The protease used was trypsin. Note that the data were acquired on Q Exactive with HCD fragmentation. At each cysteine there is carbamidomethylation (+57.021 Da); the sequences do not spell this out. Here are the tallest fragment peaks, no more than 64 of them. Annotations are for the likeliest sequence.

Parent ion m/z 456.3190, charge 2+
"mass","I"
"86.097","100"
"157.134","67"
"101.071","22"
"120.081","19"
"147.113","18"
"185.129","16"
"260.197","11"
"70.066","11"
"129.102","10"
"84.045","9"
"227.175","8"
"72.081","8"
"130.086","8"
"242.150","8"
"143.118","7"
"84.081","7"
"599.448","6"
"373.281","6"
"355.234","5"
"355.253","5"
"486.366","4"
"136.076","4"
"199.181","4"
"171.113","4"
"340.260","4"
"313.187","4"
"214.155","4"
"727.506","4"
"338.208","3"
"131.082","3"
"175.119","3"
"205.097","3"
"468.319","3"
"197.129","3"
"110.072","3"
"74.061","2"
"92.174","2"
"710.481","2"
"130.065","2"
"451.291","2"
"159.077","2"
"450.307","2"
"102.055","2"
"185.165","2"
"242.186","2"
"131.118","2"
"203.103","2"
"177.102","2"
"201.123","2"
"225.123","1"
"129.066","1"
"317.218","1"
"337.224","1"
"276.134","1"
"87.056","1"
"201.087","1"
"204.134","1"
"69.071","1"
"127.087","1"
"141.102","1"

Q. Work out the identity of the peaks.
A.
* 147.113 = y1 +K
* 260.197 = y2 +L
* 373.281 = y3 +L
* 486.366 = y4 +L
* 599.448 = y5 +I
* 727.506 = y6 +Q
* 185.129 = b2 +AL
* 313.187 = b3 +Q
* 129.102 = y1-H2O
* 130.086 = y1-NH3
* 242.186 = y2-H2O
* 710.481 = y6-NH3
* 157.134 = a2
* 199.181 = int(IL-CO)
* 214.155 = int(LQ-CO)
* 227.175 = int(IL)
* 242.150 = int(LQ)
* 340.260 = int(ILL)
* 355.234 = int(LQI)
* 468.319 = int(LQIL)
* 84.045 = Imm-Q-NH3
* 84.081 = Imm-K-NH3
* 86.097 = Imm-L/I
* 101.071 = Imm-Q

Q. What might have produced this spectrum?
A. ALQILLLK (confidence 99%)

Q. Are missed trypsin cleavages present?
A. Count: 0.

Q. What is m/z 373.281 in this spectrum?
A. Identity of m/z 373.281: y3 - the last 3 residues (LLK), charge 1+.

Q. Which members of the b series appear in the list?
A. b2 and b3.

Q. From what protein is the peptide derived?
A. ATP-independent RNA helicase (DEAD/DEAH box helicase) (dbpA, B6EQC8), residues 233 to 240.